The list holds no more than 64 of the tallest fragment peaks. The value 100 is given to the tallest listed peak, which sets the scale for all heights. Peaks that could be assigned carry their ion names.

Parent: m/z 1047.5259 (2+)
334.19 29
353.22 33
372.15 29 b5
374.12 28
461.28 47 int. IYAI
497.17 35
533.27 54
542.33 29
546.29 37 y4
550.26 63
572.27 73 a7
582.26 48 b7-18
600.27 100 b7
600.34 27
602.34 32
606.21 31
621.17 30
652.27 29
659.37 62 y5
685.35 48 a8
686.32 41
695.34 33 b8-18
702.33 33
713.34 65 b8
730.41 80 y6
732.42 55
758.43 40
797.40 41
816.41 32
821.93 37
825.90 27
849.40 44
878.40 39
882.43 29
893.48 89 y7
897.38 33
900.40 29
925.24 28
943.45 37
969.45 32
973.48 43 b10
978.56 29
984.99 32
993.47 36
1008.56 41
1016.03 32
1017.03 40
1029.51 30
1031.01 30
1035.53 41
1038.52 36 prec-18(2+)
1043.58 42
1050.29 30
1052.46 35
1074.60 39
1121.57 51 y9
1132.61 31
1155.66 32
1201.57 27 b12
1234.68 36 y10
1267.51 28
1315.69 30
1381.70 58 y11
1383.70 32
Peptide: GAGGEDLIM[Oxidation]LDIYAIEELR (prob. 99%)
PTMs: oxidation on M9
Precursor error: +1.0 ppm
Bond coverage: 9 of 18
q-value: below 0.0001
Source protein: Alanine--tRNA ligase, cytoplasmic (AARS1, P49588)
Protein positions: 456-474
Organism: Homo sapiens
Residues the ladder does not order: G1-E5, D6-L7, D11-I12, E16-R19

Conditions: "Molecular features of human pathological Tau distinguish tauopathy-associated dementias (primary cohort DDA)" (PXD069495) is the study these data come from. The sample derives from Homo sapiens. The sample: material: cerebral cortex; clinical group: Alzheimer disease; extract: sarkosyl-insoluble fraction. Protease: trypsin. Recorded on timsTOF Pro.